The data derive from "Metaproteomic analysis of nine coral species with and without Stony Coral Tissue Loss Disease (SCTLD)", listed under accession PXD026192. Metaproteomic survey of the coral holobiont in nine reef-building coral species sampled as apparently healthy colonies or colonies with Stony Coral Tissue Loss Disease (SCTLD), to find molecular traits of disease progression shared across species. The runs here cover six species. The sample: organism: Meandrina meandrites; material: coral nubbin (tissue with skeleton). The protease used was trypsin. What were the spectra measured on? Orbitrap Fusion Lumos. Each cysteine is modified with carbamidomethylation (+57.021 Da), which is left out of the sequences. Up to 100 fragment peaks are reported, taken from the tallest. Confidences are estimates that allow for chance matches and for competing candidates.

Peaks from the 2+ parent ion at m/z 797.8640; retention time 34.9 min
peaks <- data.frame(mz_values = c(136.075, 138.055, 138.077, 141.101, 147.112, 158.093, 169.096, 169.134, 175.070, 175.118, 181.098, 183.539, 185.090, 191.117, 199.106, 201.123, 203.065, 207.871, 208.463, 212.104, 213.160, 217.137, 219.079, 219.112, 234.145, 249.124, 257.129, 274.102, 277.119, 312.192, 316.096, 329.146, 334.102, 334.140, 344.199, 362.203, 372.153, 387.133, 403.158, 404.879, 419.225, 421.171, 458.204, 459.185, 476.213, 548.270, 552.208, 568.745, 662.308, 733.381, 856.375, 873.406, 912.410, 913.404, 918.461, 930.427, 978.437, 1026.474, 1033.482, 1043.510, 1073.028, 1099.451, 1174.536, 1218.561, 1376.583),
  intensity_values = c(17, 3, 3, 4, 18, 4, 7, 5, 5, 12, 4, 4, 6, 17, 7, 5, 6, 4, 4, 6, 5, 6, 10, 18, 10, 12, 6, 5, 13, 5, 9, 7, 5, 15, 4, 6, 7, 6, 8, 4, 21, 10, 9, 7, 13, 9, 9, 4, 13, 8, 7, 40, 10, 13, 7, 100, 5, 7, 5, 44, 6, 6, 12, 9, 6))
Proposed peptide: FADSMLGPNNEGQSK
Confidence in the match: very strong
PTMs: none
Calculated mass: 1593.7093 Da
Error: +2.6 ppm
Share of listed intensity explained: 60%
Backbone bonds with an ion: 12 of 14
Measured neutral mass: 1593.713 Da
Peak annotations: 147.112 (y1), 234.145 (y2), 362.203 (y3), 419.225 (y4), 548.270 (y5), 662.308 (y6), 873.406 (y8), 930.427 (y9), 1043.510 (y10), 219.112 (b2), 334.140 (b3), 421.171 (b4), 552.208 (b5), 856.375 (y8-17), 912.410 (y9-18), 913.404 (y9-17), 1026.474 (y10-17), 403.158 (b4-18), 191.117 (a2), 175.070 (internal DS-28), 203.065 (internal DS), 212.104 (internal PN), 219.079 (internal SM), 274.102 (internal ADS)